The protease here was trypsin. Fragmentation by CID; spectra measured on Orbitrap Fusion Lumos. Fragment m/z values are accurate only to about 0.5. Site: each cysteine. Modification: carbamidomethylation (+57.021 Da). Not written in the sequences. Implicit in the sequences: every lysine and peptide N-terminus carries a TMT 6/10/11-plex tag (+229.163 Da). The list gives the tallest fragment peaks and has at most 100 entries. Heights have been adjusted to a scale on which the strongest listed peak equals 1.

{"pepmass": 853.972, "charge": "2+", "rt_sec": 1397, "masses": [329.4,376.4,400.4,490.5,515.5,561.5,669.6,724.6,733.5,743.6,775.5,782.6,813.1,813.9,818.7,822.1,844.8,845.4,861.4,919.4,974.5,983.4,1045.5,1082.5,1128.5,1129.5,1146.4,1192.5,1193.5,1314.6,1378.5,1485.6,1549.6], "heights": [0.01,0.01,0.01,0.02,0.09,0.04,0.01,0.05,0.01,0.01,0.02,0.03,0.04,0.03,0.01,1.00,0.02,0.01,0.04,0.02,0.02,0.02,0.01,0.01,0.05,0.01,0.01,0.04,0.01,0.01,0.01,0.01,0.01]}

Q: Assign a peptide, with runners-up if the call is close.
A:
1. VADM(ox)ALHYANK: near certain

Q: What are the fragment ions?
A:
  515.5 b3
  561.5 y3
  724.6 y4
  861.4 y5
  983.4 b7
  1128.5 b8-H2O
  1129.5 b8-H2O 13C
  1192.5 y8
  1193.5 y8 13C

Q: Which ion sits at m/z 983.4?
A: The peak at m/z 983.4 is b7: the first 7 residues (VADMALH), charge 1+.

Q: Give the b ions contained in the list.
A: b3 and b7.